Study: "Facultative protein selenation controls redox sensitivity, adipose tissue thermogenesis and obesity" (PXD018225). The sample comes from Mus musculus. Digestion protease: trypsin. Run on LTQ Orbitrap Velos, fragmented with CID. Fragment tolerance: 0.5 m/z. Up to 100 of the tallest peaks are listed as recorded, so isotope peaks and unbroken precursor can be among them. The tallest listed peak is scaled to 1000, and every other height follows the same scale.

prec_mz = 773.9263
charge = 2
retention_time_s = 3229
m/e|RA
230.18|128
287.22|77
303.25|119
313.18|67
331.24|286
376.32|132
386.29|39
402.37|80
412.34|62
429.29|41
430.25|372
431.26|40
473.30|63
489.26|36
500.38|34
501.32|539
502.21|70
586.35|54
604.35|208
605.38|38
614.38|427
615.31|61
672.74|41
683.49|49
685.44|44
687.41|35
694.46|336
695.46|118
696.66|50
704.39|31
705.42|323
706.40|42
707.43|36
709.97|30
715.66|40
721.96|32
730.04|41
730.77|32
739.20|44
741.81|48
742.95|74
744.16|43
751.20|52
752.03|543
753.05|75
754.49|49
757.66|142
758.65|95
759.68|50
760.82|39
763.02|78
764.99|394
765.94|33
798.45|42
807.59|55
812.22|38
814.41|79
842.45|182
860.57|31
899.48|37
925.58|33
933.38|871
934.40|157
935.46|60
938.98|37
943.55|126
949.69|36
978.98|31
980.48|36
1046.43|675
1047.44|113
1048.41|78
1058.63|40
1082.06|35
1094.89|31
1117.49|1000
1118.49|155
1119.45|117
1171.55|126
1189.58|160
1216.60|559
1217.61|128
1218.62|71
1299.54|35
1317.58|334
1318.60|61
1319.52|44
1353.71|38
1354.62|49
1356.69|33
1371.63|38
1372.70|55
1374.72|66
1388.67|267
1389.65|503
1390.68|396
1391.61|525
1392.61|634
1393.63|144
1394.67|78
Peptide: (+229.16)-TVALC(+125.05)TC(+125.05)K(+229.16), 99%
Modifications: a TMT 6/10/11-plex tag on the N-terminus, N-ethylmaleimide on C5, N-ethylmaleimide on C7 and a TMT 6/10/11-plex tag on K8
Molecular formula: C62[13C]8H117N13[15N]2O19S2
Calculated monoisotopic mass: 1545.8301 Da
Error: +5.2 ppm
Explained intensity: 52%
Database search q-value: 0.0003
Protein match: CDGSH iron-sulfur domain-containing protein 3, mitochondrial (Cisd3, B1AR13)
Species: Mus musculus
Measured neutral mass: 1545.838 Da
Fragment ions: [(303.25, "a1+"), (331.24, "b1+"), (376.32, "y1+"), (402.37, "a2+"), (412.34, "b2-H2O+"), (430.25, "b2+"), (431.26, "b2+ isotope"), (473.30, "a3+"), (501.32, "b3+"), (502.21, "b3+ isotope"), (604.35, "y2+"), (605.38, "y2+ isotope"), (614.38, "b4+"), (615.31, "b4+ isotope"), (687.41, "y3-H2O+"), (705.42, "y3+"), (706.40, "y3+ isotope"), (764.99, "precursor-H2O++"), (814.41, "a5+"), (842.45, "b5+"), (925.58, "b6-H2O+"), (933.38, "y4+"), (934.40, "y4+ isotope"), (943.55, "b6+"), (1046.43, "y5+"), (1047.44, "y5+ isotope"), (1117.49, "y6+"), (1118.49, "y6+ isotope"), (1171.55, "b7+"), (1216.60, "y7+"), (1217.61, "y7+ isotope")]